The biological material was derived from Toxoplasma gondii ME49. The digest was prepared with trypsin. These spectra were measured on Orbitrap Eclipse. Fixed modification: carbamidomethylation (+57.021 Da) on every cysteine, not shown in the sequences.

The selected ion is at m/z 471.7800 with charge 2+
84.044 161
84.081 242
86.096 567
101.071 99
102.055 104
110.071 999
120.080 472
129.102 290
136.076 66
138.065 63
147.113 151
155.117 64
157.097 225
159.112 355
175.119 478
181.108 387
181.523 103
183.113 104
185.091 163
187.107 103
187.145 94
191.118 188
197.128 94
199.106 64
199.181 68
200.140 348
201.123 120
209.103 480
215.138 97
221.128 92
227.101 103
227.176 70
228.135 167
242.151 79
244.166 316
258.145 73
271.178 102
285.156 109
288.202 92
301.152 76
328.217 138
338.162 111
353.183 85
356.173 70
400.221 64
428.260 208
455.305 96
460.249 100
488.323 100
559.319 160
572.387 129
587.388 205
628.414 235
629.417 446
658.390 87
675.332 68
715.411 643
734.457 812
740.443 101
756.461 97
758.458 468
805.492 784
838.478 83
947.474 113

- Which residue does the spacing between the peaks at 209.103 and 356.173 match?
  Observed 147.070, residue mass 147.068, matched to phenylalanine (F).

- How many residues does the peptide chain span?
  A total of 8 residues.

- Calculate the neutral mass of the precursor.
  The neutral mass is 941.545 Da, from (m/z − 1.00728) × 2.

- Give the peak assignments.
  - 110.071: H immonium
- 734.457: y6
- 805.492: y7
- 86.096: L/I immonium
- 209.103: b2
- 175.119: y1
- 120.080: F immonium
- 181.108: a2
- 159.112: VS-28 internal
- 587.388: y5
- 201.123: SL internal
- 338.162: b3-18
- 183.113: SL-18 internal
- 187.107: VS internal
- 271.178: y2-17
- 488.323: y4
- 288.202: y2
- 227.176: LL internal
- 356.173: b3
- 199.181: LL-28 internal

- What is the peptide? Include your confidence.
  HAFVSLLR
Estimated confidence: 99%

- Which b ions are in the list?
  b2 and b3.

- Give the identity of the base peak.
  The peak at m/z 110.071 is H immonium: the immonium ion of histidine.

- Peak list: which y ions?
  y1, y2, y4, y5, y6 and y7.

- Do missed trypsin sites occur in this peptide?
  No.